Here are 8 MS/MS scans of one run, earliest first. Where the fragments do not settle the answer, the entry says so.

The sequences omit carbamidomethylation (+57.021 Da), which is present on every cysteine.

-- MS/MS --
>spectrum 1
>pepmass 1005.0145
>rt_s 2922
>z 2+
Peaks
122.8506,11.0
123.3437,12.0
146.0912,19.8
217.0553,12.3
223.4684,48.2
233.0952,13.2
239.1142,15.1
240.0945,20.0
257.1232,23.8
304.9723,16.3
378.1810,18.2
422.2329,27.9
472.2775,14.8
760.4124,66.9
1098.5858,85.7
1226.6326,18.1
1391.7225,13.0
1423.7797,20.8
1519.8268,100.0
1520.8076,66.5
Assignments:
* 1098.59 = y10
* 1226.63 = y11
* 1519.83 = y14
* 760.41 = y14^2
* 233.10 = b2
* 257.12 = internal QQ
Candidate peptides:
  TMQQPPVQPLNSSQPSLR via the M+1 peak [possible]

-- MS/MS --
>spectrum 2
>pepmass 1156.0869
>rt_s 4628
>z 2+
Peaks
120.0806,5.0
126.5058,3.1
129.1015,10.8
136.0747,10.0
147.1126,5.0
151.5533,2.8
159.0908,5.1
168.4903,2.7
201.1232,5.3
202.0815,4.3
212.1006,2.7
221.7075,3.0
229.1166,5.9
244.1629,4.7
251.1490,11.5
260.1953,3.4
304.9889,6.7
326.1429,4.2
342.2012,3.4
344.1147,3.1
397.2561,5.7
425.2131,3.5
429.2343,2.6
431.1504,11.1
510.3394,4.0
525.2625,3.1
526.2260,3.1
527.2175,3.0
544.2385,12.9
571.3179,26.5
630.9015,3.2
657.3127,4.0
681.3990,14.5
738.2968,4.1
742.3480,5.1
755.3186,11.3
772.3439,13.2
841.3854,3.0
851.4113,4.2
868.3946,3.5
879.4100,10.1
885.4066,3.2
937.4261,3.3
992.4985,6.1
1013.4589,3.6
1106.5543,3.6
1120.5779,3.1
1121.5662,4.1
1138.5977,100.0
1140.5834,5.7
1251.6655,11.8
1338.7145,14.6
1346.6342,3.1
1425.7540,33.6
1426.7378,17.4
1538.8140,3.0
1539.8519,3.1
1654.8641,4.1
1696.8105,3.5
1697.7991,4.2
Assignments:
* 147.11 = y1
* 260.20 = y2
* 397.26 = y3
* 510.34 = y4
* 681.40 = y6
* 1138.60 = y10
* 1251.67 = y11
* 1338.71 = y12
* 1425.75 = y13
* 1538.81 = y14
* 229.12 = b2
* 342.20 = b3
* 429.23 = b4
* 657.31 = b6
* 772.34 = b7
* 129.10 = y1-18
* 1120.58 = y10-18
* 1121.57 = y10-17
* 525.26 = b5-18
* 755.32 = b7-17
* 868.39 = b8-17
* 201.12 = a2
* 202.08 = internal SN
* 251.15 = internal LH
* 431.15 = internal SNND
Candidate peptides:
  LDLSNNDISSLPCSLGNLHLK via the M+1 peak [confident]
Modified residues: only the fixed ones

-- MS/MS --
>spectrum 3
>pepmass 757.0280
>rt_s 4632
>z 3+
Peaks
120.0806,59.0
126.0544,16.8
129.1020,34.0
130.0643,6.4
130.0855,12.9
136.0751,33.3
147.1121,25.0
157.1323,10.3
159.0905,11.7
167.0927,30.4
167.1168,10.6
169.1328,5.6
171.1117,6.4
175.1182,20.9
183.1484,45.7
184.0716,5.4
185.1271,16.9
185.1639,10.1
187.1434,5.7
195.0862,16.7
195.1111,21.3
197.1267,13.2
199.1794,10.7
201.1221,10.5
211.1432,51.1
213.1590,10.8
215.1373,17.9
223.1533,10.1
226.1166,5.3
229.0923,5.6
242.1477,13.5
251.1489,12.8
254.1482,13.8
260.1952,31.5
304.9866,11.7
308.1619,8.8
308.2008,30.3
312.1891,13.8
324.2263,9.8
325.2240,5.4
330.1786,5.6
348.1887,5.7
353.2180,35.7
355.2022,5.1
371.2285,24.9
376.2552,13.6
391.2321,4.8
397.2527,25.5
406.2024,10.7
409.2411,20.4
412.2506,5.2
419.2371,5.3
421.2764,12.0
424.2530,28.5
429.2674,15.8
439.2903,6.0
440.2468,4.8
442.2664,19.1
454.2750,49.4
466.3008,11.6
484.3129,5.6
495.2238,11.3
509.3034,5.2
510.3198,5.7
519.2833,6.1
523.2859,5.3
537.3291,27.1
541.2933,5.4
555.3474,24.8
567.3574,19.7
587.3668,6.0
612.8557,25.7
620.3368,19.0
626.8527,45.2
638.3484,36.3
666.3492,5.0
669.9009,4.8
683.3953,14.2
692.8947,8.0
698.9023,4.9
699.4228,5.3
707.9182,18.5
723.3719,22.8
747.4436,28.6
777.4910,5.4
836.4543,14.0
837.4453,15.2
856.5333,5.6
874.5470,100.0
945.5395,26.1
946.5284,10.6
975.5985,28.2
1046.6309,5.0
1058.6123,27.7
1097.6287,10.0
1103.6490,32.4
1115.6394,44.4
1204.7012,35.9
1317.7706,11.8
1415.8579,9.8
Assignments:
* 175.12 = y1
* 406.20 = y4
* 519.28 = y5
* 666.35 = y6
* 723.37 = y7
* 836.45 = y8
* 242.15 = b3
* 120.08 = immonium F
Candidate peptides:
  AAVGMAEEHCEFVIGFISGSR via the M+2 peak [likely]

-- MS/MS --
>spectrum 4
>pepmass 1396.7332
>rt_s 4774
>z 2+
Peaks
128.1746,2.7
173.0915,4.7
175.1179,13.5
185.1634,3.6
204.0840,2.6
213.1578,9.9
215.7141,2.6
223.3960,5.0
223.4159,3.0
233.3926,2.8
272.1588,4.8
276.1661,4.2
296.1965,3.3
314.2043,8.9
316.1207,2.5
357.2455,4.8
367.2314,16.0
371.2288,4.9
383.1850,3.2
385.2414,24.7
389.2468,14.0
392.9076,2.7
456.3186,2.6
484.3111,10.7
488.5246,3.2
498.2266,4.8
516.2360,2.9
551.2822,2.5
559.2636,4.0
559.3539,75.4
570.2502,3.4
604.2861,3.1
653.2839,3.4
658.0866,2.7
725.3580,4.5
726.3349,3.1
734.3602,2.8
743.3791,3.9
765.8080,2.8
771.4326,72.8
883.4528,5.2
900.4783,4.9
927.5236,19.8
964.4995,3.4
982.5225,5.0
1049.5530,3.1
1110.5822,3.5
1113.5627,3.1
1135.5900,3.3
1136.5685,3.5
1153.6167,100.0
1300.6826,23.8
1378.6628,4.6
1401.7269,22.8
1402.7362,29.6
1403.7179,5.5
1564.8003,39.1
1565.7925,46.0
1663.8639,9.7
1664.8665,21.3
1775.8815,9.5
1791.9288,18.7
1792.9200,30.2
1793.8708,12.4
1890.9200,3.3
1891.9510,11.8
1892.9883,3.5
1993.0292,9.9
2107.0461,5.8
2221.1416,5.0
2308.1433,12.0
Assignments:
* 175.12 = y1
* 276.17 = y2
* 389.25 = y3
* 559.35 = y5
* 771.43 = y7
* 927.52 = y9
* 1153.62 = y11
* 1300.68 = y12
* 1401.73 = y13
* 1564.80 = y14
* 1663.86 = y15
* 1792.92 = y16
* 1891.95 = y17
* 1993.03 = y18
* 2107.05 = y19
* 2221.14 = y20
* 2308.14 = y21
* 213.16 = b2
* 314.20 = b3
* 385.24 = b4
* 484.31 = b5
* 900.48 = b9
* 1135.59 = y11-18
* 1775.88 = y16-17
* 296.20 = b3-18
* 367.23 = b4-18
* 883.45 = b9-17
* 982.52 = b10-17
* 1110.58 = b11-18
* 185.16 = a2
* 357.25 = a4
* 456.32 = a5
* 173.09 = internal TA
* 272.16 = internal VTA
* 371.23 = internal VTAV
* 1402.74 = y13 iso1
* 1565.79 = y14 iso1
* 1664.87 = y15 iso1
Candidate peptides:
  LVTAVSNNTVQ[Deamidated]VYTFPEGVPDGILTR via the M+1 peak [probable]
Modified residues: deamidation on Q11

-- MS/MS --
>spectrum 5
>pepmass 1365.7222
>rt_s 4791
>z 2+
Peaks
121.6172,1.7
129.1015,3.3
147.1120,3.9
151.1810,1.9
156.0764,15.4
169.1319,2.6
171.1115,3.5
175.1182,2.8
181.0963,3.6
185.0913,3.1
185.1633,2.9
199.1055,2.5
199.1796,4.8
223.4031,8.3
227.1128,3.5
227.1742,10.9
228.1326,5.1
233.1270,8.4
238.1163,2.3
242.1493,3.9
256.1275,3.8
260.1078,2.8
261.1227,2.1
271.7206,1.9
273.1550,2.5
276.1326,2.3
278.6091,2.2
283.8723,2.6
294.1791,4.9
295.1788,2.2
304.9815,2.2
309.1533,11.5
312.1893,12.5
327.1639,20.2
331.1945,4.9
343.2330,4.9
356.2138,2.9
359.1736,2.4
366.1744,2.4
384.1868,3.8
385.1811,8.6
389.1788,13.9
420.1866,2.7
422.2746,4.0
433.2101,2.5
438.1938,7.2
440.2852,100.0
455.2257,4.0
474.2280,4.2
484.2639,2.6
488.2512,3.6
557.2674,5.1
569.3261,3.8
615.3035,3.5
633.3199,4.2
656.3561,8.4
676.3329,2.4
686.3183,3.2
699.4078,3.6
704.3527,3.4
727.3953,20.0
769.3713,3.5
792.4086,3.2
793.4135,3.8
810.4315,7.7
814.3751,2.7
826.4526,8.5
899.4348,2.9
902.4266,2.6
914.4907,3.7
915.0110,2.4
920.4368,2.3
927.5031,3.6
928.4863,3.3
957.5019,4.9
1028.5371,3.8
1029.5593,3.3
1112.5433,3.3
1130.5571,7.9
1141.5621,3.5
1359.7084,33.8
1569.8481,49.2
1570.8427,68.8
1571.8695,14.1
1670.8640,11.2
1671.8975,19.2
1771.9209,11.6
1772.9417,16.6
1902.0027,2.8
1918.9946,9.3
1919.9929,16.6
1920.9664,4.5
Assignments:
* 147.11 = y1
* 343.23 = y3
* 440.29 = y4
* 569.33 = y5
* 656.36 = y6
* 727.40 = y7
* 826.45 = y8
* 927.50 = y9
* 1359.71 = y13
* 1569.85 = y15
* 1670.86 = y16
* 1771.92 = y17
* 1918.99 = y18
* 227.17 = b2
* 356.21 = b3
* 810.43 = b8
* 957.50 = b9
* 129.10 = y1-18
* 422.27 = y4-18
* 1902.00 = y18-17
* 792.41 = b8-18
* 793.41 = b8-17
* 199.18 = a2
* 171.11 = internal VA
* 181.10 = internal PT-18
* 185.09 = internal PS
* 199.11 = internal PT
* 238.12 = internal GPT-18
* 256.13 = internal GPT
* 276.13 = internal QF
* 294.18 = internal PPV
* 309.15 = internal PTQ-18
* 312.19 = internal TPL
* 327.16 = internal PTQ
* 384.19 = internal GPTQ
* 633.32 = internal PSFTTV
* 1570.84 = y15 iso1
* 1919.99 = y18 iso1
Candidate peptides:
  LLEAGPTQFTTPLPSFTTVASEPPVK via the M+2 peak [confident]
Modified residues: none

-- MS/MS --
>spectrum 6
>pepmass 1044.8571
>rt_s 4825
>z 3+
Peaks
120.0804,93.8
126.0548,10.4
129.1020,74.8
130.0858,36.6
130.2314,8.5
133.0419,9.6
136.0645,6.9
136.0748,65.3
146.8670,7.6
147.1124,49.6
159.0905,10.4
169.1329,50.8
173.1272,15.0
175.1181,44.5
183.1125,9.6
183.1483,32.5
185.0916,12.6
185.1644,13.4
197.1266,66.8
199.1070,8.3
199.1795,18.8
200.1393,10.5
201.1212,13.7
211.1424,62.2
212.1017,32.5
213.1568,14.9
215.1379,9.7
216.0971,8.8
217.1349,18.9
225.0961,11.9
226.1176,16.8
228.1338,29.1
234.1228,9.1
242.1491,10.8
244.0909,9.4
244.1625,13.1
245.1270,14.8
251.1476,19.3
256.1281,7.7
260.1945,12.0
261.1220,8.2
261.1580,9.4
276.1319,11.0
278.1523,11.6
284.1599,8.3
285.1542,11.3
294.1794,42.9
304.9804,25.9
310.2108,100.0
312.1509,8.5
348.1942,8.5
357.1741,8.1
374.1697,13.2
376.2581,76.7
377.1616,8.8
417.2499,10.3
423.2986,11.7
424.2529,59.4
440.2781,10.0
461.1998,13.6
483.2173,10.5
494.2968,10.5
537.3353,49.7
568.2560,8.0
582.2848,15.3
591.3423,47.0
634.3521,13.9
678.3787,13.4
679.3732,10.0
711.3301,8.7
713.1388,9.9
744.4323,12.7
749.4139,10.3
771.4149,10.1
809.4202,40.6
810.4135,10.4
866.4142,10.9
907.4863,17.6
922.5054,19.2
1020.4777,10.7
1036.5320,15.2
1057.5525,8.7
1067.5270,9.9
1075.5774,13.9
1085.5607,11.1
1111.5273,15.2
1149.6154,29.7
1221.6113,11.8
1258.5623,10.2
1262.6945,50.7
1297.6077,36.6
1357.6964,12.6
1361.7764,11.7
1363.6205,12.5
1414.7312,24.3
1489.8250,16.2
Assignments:
* 147.11 = y1
* 294.18 = y2
* 494.30 = y4
* 591.34 = y5
* 678.38 = y6
* 749.41 = y7
* 1357.70 = y12
* 1067.53 = y19^2
* 1297.61 = y23^2
* 211.14 = b2
* 310.21 = b3
* 423.30 = b4
* 537.34 = b5
* 1020.48 = b18^2
* 129.10 = y1-18
* 130.09 = y1-17
* 183.15 = a2
* 256.13 = internal ASP
* 374.17 = internal PFE
* 424.25 = internal PVLN
* 461.20 = internal PFES
* 120.08 = immonium F
* 136.07 = immonium Y
Candidate peptides:
  IPVLNPFESPSDYSNLHEQTLASPSIFK via the M+2 peak [probable]
Modified residues: none

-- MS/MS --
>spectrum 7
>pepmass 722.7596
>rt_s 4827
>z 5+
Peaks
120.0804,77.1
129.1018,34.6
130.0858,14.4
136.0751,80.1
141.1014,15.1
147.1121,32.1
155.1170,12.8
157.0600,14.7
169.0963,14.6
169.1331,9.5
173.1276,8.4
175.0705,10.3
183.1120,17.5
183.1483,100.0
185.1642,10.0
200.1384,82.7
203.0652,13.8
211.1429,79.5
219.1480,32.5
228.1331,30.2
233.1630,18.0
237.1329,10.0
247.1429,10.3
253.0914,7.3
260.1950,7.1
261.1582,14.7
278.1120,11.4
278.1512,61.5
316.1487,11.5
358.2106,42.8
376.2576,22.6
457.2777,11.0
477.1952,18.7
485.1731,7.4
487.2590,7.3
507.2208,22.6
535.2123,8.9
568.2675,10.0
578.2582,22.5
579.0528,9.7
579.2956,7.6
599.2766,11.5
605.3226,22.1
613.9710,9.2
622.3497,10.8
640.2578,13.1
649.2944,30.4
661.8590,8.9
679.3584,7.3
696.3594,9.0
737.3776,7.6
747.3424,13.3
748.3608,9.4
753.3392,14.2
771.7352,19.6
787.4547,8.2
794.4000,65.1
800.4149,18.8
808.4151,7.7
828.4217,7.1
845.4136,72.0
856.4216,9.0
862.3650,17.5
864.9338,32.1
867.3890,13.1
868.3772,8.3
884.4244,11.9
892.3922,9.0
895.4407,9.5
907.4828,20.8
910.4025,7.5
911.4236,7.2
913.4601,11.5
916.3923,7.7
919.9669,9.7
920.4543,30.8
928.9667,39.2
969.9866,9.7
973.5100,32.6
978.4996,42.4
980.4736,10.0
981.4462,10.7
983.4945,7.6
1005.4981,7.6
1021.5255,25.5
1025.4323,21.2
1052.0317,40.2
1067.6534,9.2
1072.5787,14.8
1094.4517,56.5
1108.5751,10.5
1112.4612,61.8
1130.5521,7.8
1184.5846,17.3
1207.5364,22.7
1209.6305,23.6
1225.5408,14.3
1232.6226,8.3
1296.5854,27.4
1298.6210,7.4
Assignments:
* 147.11 = y1
* 278.15 = y2
* 507.22 = y5
* 578.26 = y6
* 649.29 = y7
* 748.36 = y8
* 845.41 = y9
* 973.51 = y10
* 487.26 = y10^2
* 1072.58 = y11
* 1209.63 = y12
* 605.32 = y12^2
* 661.86 = y13^2
* 800.41 = y15^2
* 864.93 = y16^2
* 928.97 = y17^2
* 978.50 = y18^2
* 1052.03 = y19^2
* 1108.58 = y20^2
* 771.74 = y21^3
* 203.07 = b2
* 316.15 = b3
* 747.34 = b6
* 862.37 = b7
* 1025.43 = b8
* 1112.46 = b9
* 1225.54 = b10
* 1296.59 = b11
* 129.10 = y1-18
* 130.09 = y1-17
* 856.42 = y16-17^2
* 919.97 = y17-18^2
* 920.45 = y17-17^2
* 969.99 = y18-17^2
* 1094.45 = b9-18
* 1207.54 = b10-18
* 175.07 = a2
* 141.10 = internal AP-28
* 169.10 = internal AP
* 183.15 = internal PL-28
* 200.14 = internal VQ-28
* 211.14 = internal PL
* 219.15 = internal FV-28
* 228.13 = internal VQ
* 233.16 = internal LF-28
* 237.13 = internal HV
* 247.14 = internal FV
* 253.09 = internal HD
* 261.16 = internal LF
* 278.11 = internal NY
* 358.21 = internal PLF
* 457.28 = internal PLFV
* 535.21 = internal QENY
* 120.08 = immonium F
* 136.08 = immonium Y
Candidate peptides:
  SDLFFHDYSIAPLFVQENYLHVKPVAAGGDMK via the M+1 peak [confident]
Modified residues: none

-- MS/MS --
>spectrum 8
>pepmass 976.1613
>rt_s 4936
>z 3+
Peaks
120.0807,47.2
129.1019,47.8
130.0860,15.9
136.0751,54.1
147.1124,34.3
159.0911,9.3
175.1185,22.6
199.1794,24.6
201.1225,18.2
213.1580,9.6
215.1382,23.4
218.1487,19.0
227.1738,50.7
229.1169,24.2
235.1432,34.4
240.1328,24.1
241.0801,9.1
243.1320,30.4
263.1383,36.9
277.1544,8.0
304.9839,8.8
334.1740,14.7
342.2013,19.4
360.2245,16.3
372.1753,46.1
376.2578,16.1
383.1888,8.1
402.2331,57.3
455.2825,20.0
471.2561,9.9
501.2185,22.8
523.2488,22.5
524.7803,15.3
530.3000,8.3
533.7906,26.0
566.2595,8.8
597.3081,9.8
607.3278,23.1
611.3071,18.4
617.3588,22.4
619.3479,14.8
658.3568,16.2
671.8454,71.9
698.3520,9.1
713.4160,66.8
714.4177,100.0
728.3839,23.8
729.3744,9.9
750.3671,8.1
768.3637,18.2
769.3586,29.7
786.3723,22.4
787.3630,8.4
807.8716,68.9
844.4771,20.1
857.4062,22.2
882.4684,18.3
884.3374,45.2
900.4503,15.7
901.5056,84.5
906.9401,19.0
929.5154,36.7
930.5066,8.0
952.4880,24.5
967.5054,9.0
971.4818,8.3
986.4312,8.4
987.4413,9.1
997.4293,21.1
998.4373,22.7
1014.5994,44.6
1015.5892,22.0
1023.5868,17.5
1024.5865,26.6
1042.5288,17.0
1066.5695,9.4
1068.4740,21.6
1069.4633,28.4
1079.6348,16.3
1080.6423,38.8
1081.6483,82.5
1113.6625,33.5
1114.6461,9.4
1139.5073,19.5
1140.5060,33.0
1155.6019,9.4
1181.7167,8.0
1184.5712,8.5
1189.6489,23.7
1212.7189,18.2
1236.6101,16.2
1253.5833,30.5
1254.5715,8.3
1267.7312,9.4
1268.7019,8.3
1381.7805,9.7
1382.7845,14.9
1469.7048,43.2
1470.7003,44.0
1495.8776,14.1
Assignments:
* 147.11 = y1
* 1469.70 = y13
* 658.36 = b6
* 929.52 = b9
* 1066.57 = b10
* 533.79 = b10^2
* 607.33 = b11^2
* 671.85 = b12^2
* 728.38 = b13^2
* 129.10 = y1-18
* 130.09 = y1-17
* 524.78 = b10-18^2
* 120.08 = immonium F
* 1470.70 = y13 iso1
Candidate peptides:
  VFRPSALASHFELPSDFFSLTAEEVK via the M+2 peak [likely]

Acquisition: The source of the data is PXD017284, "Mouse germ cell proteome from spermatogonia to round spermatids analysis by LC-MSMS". Sample origin: Mus musculus. Sample conditions: material: male germ cells; fraction: fraction 4. The peptides come from proteins digested with trypsin. Tandem mass spectra were obtained on Q Exactive HF by means of HCD fragmentation.